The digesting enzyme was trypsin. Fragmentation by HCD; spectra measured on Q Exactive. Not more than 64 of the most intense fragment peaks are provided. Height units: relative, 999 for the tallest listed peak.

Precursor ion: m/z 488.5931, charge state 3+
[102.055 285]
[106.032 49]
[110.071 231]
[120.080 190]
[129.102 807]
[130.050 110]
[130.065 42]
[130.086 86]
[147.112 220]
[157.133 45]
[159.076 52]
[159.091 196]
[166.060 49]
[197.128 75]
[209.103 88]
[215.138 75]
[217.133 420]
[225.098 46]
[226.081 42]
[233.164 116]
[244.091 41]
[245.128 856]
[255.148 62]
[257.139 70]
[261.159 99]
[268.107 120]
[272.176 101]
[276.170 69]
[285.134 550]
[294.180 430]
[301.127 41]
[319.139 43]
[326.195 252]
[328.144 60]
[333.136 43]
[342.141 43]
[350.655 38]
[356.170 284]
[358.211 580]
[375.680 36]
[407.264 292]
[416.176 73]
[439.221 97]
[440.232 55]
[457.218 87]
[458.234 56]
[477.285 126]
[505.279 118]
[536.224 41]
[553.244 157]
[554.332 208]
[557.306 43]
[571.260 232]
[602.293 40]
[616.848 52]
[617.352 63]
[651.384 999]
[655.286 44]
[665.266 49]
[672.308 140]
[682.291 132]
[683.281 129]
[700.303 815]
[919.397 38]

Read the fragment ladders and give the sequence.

The precursor has m/z 488.5931 and charge 3+, which gives a neutral mass of 1462.757 Da.

y series, reading in from the C-terminus, initial value water plus a proton (19.018):
y1 147.112: +128.094 = K
y2 294.180: +147.068 = F
y3 407.264: +113.084 = L/I
y4 554.332: +147.068 = F
y5 651.384: +97.052 = P
What is left from the last y ion to MH+: 812.38 = a stretch of undetermined residues

b series, reading in from the N-terminus, initial value a proton (1.007):
b2 285.134: +284.127 = a mass that would fit F + H
b3 356.170: +71.036 = A
b4 457.218: +101.048 = T
b5 571.260: +114.042 = N
b6 700.303: +129.043 = E

b 700.303 plus y 651.384 differs from the neutral mass plus two protons by 113.09 = L/I

From these steps alone: <284.127>ATNELPFLFK. Any L could be I.

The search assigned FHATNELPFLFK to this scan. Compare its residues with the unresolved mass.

Gap 284.127 -> FH (284.127)
Total: 1462.761 Da calculated, 1462.757 Da from the precursor.

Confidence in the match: 99%
Annotation: {"y_1": 147.112, "y_2": 294.180, "y_3": 407.264, "y_4": 554.332, "y_5": 651.384, "y_5 2+": 326.195, "b_2": 285.134, "b_3": 356.170, "b_4": 457.218, "b_5": 571.260, "b_6": 700.303, "b_6 2+": 350.655, "y_1-H2O": 129.102, "y_1-NH3": 130.086, "y_2-H2O": 276.170, "b_5-H2O": 553.244, "b_6-H2O": 682.291, "b_6-NH3": 683.281, "b_6-NH3 2+": 342.141, "a_2": 257.139, "a_6": 672.308, "int. HA": 209.103, "int. PF-CO": 217.133, "int. NE-H2O": 226.081, "int. FL-CO": 233.164, "int. NE": 244.091, "int. PF": 245.128, "int. FL": 261.159, "int. LPF": 358.211, "int. ATNE": 416.176, "int. PFLF": 505.279, "imm. E": 102.055, "imm. H": 110.071, "imm. F": 120.080}